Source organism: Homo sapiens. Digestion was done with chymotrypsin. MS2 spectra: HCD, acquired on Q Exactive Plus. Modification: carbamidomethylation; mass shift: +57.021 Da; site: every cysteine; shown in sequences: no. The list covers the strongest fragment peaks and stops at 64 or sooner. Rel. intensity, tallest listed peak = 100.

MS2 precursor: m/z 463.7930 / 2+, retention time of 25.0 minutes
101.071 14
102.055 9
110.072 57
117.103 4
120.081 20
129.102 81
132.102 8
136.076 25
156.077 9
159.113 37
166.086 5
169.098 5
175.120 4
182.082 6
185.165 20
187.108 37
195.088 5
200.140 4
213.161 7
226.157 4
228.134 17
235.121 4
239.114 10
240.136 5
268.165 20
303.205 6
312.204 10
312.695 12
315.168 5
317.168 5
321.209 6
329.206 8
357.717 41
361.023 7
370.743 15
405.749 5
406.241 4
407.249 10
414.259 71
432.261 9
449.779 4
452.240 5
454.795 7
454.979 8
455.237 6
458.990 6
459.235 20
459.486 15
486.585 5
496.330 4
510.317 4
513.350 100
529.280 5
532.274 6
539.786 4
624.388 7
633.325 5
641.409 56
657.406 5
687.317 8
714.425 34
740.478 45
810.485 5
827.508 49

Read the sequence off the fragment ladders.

The precursor is at m/z 463.7930, its charge is 2+, and its neutral mass is 925.571 Da.

y ladder as read from the C-terminus, with water plus a proton (19.018) as the base:
y1 132.102: +113.084 = L/I
y? 513.350: +381.248 = a gap, left open
y? 641.409: +128.059 = Q
y? 740.478: +99.069 = V
y? 827.508: +87.030 = S
Delta mass, final y ion to intact peptide (MH+): 99.07 = V

That gives VSVQ(381.248 Da)L; these steps do not settle the rest. L = Leu or Ile.

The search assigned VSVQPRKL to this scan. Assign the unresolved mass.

381.248: PRK, 381.249 by calculation
Its calculated mass is 925.571 Da, and the precursor gives 925.571.

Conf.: 99%
Annotation: 132.102 = y1 | 513.350 = y4 | 641.409 = y5 | 321.209 = y5++ | 740.478 = y6 | 370.743 = y6++ | 827.508 = y7 | 414.259 = y7++ | 187.108 = b2 | 496.330 = y4-NH3 | 624.388 = y5-NH3 | 312.695 = y5-NH3++ | 810.485 = y7-NH3 | 405.749 = y7-NH3++ | 169.098 = b2-H2O | 268.165 = b3-H2O | 159.113 = a2 | 200.140 = int(VQ-CO) | 228.134 = int(VQ) | 315.168 = int(SVQ) | 510.317 = int(QPRK) | 101.071 = imm. Q